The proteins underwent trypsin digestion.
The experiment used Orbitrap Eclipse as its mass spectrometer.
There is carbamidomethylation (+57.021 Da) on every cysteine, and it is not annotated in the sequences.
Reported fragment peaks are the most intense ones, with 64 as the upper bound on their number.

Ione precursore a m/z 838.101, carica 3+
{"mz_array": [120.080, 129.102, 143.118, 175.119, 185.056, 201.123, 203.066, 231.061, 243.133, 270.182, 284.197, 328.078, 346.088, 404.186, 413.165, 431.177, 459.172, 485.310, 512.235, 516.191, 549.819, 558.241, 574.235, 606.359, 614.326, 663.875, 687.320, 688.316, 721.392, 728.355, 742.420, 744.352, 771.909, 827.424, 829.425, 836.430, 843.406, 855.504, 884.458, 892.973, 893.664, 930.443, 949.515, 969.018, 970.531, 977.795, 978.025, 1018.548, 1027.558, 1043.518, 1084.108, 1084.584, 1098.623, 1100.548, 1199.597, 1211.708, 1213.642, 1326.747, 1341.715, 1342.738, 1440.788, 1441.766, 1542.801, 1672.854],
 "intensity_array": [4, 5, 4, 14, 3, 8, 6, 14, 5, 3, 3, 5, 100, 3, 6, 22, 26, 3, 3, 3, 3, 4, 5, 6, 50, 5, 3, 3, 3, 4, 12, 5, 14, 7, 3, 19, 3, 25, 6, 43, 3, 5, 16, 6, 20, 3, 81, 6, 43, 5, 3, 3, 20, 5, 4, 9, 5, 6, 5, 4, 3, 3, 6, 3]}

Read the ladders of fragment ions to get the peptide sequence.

The precursor, m/z 838.101 with charge state 3+, has neutral mass 2511.281 Da.

y series read C-terminus first; origin at water plus a proton (19.018):
y1 175.119: +156.101 = R
y3 404.186: +229.067 = perhaps D + N (order unknown)
y5 614.326: +210.140 = perhaps L/I + P (order unknown)
y6 742.420: +128.094 = K
y7 855.504: +113.084 = L/I
y8 970.531: +115.027 = D
y9 1098.623: +128.092 = K
y10 1211.708: +113.085 = L/I
y11 1326.747: +115.039 = D
y12 1441.766: +115.019 = D
y13 1542.801: +101.035 = T
Difference between MH+ and the last y ion: 969.49 = an unassigned stretch

From a start of one proton (1.007), the b ions read from the N-terminal end:
b2 231.061: +230.054 = a gap consistent with D + D
b3 346.088: +115.027 = D
b4 459.172: +113.084 = L/I
b5 558.241: +99.069 = V

Across the two ladders, b 558.241 to the complement of y 1542.801: 412.25 = an unassigned stretch

From these steps alone: {230.054}DLV{412.25}TDDLKDLK{210.140}{229.067}R. Each L may be isoleucine.

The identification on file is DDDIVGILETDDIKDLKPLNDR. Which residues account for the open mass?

230.054 Da is DD, whose residues add up to 230.054.
412.25 Da is GILE, whose residues add up to 412.232.
210.140 Da is PL, whose residues add up to 210.137.
229.067 Da is ND, whose residues add up to 229.070.
Whole peptide: calculated 2511.270 Da, measured 2511.281.

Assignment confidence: 0.99
Peak annotations:
b3 346.088
y17(2+) 978.025
y5 614.326
y15(2+) 892.973
y18(2+) 1027.558
b4 459.172
y7 855.504
a4 431.177
y8 970.531
y9 1098.623
y14(2+) 836.430
y16(2+) 949.515
y1 175.119
b2 231.061
y13(2+) 771.909
y6 742.420
y10 1211.708
y14-H2O(2+) 827.424
y11 1326.747
y10(2+) 606.359
y18-H2O(2+) 1018.548
y13 1542.801
y17-H2O(2+) 969.018
a2 203.066
y15-NH3(2+) 884.458
b3-H2O 328.078
internal LE 243.133
y11(2+) 663.875
b5 558.241
y12 1441.766
internal IVG 270.182
y19(2+) 1084.108
y12(2+) 721.392
internal GIL 284.197
y9(2+) 549.819
y3 404.186
internal KDLK 485.310